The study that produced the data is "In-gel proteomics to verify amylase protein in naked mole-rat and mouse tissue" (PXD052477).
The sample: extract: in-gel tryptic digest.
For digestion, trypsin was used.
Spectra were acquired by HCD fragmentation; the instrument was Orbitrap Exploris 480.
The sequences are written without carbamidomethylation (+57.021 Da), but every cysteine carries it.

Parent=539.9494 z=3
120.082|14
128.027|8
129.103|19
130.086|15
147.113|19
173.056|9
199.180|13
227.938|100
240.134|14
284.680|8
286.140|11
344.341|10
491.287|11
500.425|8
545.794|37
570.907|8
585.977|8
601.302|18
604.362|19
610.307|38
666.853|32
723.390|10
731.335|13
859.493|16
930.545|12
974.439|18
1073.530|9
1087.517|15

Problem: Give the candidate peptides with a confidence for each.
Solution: GDLLECAADRASLVK (confident, 99%)

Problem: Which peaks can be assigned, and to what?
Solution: 129.10 -> y1-H2O; 130.09 -> y1-NH3; 147.11 -> y1; 173.06 -> b2; 286.14 -> b3; 545.79 -> y10^2+; 601.30 -> y11-H2O^2+; 610.31 -> y11^2+; 666.85 -> y12^2+; 723.39 -> y13^2+; 859.49 -> y8; 930.55 -> y9; 1073.53 -> y10-NH3